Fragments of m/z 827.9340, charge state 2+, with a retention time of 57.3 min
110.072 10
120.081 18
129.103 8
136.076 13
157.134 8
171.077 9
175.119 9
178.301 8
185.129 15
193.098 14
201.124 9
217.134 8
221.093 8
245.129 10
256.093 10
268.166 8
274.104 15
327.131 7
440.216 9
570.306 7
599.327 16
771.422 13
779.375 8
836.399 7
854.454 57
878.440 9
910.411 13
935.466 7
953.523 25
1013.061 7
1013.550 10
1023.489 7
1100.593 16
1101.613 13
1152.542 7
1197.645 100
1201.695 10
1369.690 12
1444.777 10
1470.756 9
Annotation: immonium F at 120.081, a2 at 157.134, y1 at 175.119, b2 at 185.129, PF-CO internal at 217.134, PF internal at 245.129, TD[Carbamidomethyl]-H2O internal at 256.093, b3-H2O at 268.166, TD[Carbamidomethyl] internal at 274.104, b4-H2O at 440.216, y4 at 570.306, y10(2+) at 599.327, y7 at 854.454, y8 at 953.523, y9 at 1100.593, y10 at 1197.645, y11 at 1369.690
Peptide candidates:
* IATD[Carbamidomethyl]PFVGNLTFFR, 90%
Molecular formula: C78H115N19O21 | Calculated monoisotopic mass: 1653.8515 Da | Error: +1.2 ppm | Explained intensity: 62% | Bond coverage: 8 of 13 | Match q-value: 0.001 | Order taken from the database: I1-A2, G8-L10, T11-F13

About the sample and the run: Protease used: trypsin. Spectra from Orbitrap Fusion Lumos, fragmentation method HCD.